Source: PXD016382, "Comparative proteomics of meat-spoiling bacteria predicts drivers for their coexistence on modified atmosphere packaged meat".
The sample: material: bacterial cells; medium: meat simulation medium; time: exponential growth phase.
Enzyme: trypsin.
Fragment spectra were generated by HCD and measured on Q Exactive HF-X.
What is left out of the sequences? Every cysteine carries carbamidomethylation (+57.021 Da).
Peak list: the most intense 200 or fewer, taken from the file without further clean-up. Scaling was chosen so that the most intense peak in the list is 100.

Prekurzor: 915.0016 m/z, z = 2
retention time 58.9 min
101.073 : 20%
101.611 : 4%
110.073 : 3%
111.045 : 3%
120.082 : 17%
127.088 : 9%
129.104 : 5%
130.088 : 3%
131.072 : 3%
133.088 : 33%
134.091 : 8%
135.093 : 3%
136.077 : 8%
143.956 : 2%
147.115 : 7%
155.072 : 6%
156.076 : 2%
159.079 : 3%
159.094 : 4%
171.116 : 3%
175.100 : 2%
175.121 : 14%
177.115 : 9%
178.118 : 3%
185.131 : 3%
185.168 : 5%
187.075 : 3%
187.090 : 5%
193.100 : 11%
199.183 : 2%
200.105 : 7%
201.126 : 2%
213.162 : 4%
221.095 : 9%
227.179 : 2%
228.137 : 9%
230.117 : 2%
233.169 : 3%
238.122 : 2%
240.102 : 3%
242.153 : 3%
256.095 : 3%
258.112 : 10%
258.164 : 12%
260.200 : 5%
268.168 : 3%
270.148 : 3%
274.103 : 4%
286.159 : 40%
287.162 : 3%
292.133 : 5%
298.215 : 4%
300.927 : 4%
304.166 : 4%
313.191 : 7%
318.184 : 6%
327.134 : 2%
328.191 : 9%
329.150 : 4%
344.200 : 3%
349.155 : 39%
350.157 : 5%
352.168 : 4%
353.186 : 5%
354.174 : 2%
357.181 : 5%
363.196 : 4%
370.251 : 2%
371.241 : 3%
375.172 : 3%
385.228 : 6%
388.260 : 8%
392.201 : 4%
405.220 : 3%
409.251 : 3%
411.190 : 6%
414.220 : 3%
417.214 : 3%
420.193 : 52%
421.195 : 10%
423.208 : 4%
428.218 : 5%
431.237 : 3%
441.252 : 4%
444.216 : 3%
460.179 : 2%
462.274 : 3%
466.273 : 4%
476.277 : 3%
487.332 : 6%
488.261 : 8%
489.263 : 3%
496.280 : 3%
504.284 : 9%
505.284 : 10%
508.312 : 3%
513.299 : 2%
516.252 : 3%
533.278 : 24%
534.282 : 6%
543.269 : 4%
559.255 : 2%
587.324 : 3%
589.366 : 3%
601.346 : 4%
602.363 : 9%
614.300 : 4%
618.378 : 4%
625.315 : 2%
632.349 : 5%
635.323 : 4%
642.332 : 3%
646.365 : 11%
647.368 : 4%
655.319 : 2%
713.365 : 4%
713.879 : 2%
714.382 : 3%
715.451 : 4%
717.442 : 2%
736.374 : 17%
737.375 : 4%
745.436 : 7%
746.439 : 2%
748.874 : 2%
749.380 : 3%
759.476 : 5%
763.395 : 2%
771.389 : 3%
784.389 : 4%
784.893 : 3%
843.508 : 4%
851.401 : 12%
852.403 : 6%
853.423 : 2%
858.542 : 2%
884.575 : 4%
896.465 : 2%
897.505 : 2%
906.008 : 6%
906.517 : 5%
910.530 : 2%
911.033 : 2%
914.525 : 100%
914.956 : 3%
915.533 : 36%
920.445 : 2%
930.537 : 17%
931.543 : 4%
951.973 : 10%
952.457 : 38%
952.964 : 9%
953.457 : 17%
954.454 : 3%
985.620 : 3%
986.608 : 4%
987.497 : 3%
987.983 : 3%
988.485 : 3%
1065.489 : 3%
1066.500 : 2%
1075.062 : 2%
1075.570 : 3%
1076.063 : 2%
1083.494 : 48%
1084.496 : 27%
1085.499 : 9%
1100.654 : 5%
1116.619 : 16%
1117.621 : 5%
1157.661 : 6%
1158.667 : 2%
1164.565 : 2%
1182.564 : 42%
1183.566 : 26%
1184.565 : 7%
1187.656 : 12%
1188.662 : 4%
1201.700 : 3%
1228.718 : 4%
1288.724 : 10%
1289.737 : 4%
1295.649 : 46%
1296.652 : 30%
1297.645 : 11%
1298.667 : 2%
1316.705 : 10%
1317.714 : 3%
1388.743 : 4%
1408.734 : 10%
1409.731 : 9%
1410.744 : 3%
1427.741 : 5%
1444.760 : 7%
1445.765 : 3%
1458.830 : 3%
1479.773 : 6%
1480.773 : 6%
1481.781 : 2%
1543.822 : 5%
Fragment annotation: 101.073 [imm(Q)], 129.104 [y1-H2O], 130.088 [y1-NH3], 147.115 [y1], 159.094 [imm(W)], 258.164 [a2], 260.200 [y2], 286.159 [b2], 287.162 [b2 isotope], 370.251 [y3-H2O], 385.228 [b3], 388.260 [y3], 487.332 [y4], 602.363 [y5], 642.332 [b5], 713.365 [b6], 713.879 [y12-H2O^2+], 714.382 [y12-H2O^2+ isotope], 843.508 [y7], 930.537 [y8], 931.543 [y8 isotope], 1116.619 [y9], 1117.621 [y9 isotope], 1187.656 [y10], 1188.662 [y10 isotope], 1316.705 [y11], 1317.714 [y11 isotope], 1427.741 [y12-NH3], 1444.760 [y12], 1445.765 [y12 isotope], 1543.822 [y13]
Peptide: VWVQEAWSQIDVQLK, probability 0.90
Modified residues: none
Theoretical neutral mass: 1827.9519 Da
Intensity explained: 16%
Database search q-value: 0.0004
Source protein: LemA family protein (RAK27_03005, A0AAW9JZN5)
Species: Carnobacterium maltaromaticum
Neutral mass: 1827.989 Da
Probably co-isolated: GYQAILVMTDTMSIER [z=2] - 175.121 [y1], 221.095 [b2], 304.166 [y2], 349.155 [b3], 420.193 [b4], 504.284 [y4], 533.278 [b5], 635.323 [y5], 646.365 [b6], 736.374 [y6], 745.436 [b7], 851.401 [y7], 952.457 [y8], 1083.494 [y9], 1182.564 [y10], 1295.649 [y11], 1408.734 [y12], 1479.773 [y13]